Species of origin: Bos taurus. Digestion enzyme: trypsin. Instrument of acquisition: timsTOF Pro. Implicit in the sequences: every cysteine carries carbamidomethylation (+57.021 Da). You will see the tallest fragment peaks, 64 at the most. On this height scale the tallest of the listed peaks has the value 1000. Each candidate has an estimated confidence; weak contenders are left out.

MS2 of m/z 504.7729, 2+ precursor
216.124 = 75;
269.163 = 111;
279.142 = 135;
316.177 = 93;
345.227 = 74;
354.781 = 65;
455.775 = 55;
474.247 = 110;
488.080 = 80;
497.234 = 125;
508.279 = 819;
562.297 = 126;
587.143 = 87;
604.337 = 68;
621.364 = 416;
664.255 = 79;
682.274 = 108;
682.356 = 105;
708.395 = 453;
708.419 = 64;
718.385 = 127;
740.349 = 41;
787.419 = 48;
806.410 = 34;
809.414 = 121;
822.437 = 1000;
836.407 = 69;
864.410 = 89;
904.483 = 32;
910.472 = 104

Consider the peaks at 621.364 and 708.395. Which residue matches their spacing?
The residue matching the gap of 87.031 is serine (S), residue mass 87.032.

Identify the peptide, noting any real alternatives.
SVNSLYLGR, probability 99%

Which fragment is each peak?
508.279 -> y4, 604.337 -> y5-NH3, 621.364 -> y5, 708.395 -> y6, 822.437 -> y7, 904.483 -> y8-NH3